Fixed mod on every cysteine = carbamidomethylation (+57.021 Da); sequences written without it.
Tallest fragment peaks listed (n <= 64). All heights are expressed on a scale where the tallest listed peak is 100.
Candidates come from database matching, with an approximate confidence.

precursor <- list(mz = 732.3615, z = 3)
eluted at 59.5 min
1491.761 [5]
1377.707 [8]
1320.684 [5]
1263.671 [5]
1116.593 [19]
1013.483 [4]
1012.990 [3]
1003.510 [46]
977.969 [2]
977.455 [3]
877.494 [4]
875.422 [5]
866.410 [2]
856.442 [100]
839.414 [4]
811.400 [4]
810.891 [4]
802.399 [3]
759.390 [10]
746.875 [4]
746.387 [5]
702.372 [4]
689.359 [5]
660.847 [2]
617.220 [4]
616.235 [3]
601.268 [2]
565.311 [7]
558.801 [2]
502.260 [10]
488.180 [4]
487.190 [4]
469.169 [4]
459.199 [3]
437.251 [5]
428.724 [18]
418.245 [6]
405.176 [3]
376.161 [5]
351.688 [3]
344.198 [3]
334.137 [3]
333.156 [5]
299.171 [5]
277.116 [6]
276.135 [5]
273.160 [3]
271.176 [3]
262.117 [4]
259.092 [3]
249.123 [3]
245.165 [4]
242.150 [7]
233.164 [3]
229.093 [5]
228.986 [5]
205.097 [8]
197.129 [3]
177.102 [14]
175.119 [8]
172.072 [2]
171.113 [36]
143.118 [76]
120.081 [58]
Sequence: GIAGFEENGGFIFPGHQYVR (near certain, 99%)
Molecular formula: C102H143N27O28 | Calculated mass: 2194.0596 Da | Intensity explained: 85% | Backbone bonds with an ion: 16 of 19 | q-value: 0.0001 | Measured neutral mass: 2194.063 Da | Order not fixed by the main ion series: G1-I2, Y18-V19
Labelled peaks: 120.081 F immonium; 143.118 a2; 171.113 b2; 172.072 int NG; 175.119 y1; 177.102 int GF-CO; 205.097 int GF; 229.093 int NGG; 242.150 b3; 249.123 int FE-CO; 259.092 int EE; 262.117 int GGF; 271.176 a4; 276.135 int AGF; 277.116 int FE; 299.171 b4; 351.688 y5²⁺; 376.161 int NGGF; 405.176 int AGFE; 428.724 y7²⁺; 437.251 y3; 502.260 y8²⁺; 558.801 y9²⁺; 565.311 y4; 660.847 y11²⁺; 689.359 y12²⁺; 702.372 y5; 759.390 y6; 839.414 y7-NH3; 856.442 y7; 866.410 y15-H2O²⁺; 875.422 y15²⁺; 1003.510 y8; 1012.990 y18²⁺; 1116.593 y9; 1263.671 y10; 1320.684 y11; 1377.707 y12; 1491.761 y13

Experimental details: The sample: organism: Metallosphaera javensis; material: whole cells; treatment: none (host monoculture). The digesting enzyme was trypsin. Fragmentation was carried out by HCD, with Orbitrap Exploris 480 as the instrument.